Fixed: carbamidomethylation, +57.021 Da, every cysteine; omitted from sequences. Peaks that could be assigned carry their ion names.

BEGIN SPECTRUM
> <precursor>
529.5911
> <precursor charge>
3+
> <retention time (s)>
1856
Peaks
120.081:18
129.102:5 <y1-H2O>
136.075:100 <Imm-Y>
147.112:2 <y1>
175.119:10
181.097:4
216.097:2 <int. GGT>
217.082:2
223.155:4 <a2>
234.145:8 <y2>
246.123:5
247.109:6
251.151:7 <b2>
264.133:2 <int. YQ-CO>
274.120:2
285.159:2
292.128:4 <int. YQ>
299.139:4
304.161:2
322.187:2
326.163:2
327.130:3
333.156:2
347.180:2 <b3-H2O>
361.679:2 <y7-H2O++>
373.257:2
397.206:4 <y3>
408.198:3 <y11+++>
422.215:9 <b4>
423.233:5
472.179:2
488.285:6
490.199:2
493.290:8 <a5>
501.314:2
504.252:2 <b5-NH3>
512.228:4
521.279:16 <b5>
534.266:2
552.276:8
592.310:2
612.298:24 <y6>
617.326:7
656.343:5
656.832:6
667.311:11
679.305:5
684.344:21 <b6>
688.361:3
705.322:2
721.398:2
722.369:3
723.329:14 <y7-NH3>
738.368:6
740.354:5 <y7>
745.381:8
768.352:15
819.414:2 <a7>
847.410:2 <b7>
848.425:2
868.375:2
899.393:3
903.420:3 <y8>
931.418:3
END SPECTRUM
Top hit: HLNGVYYQGGTYSK, almost certain
Modified residues: none | Theoretical neutral mass: 1585.7525 Da | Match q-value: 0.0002 | Taxon: Homo sapiens | Neutral mass: 1585.751 Da | Residues whose order the peaks leave open: H1-L2, G9-T11

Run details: Taxonomy: Homo sapiens. Experimental condition: material: L-PRF conditioned medium; extract: conditioned medium, 3 kDa ultrafiltration. Proteolysis: trypsin. Instrument = LTQ Orbitrap Elite; fragmentation = HCD.